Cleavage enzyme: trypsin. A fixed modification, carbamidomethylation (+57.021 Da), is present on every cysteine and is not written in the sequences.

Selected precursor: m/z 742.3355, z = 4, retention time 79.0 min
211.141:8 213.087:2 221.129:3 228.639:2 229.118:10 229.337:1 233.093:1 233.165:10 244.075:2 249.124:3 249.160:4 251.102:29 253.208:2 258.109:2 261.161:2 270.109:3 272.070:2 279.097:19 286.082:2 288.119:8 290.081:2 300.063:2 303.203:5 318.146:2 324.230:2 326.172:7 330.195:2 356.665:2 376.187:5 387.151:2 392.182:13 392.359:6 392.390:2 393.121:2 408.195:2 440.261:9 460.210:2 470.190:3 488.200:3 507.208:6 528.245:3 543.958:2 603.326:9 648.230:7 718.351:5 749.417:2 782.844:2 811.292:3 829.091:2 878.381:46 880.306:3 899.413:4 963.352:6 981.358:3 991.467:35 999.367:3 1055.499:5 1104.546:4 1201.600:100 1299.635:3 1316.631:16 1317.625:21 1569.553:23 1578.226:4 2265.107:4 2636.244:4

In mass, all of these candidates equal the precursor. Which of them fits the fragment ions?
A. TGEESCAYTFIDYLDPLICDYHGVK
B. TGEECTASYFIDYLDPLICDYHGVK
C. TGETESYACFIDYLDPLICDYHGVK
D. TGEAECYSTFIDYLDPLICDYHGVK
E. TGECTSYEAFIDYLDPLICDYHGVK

Answer: D, TGEAECYSTFIDYLDPLICDYHGVK. How many b and y ions does each candidate match? 11 for A, 11 for B, 11 for C, 14 for D and 11 for E.

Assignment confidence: secure, 99%
Annotation:
mz,ion
303.20,y3
440.26,y4
603.33,y5
718.35,y6
878.38,y7
991.47,y8
1104.55,y9
1201.60,y10
1316.63,y11
288.12,b3
488.20,b5
648.23,b6
811.29,b7
999.37,b9
270.11,b3-H2O
470.19,b5-H2O
880.31,b8-H2O
981.36,b9-H2O
213.09,int DP
221.13,int TF-CO
229.12,int ID
233.09,int YS-H2O
233.17,int FI-CO
249.12,int TF
251.10,int YS
258.11,int GEA
261.16,int FI
272.07,int EC-H2O
279.10,int DY
290.08,int EC
324.23,int PLI
326.17,int LDP
376.19,int FID
387.15,int GEAE
392.18,int IDY
507.21,int DYLD
1317.63,y11 13C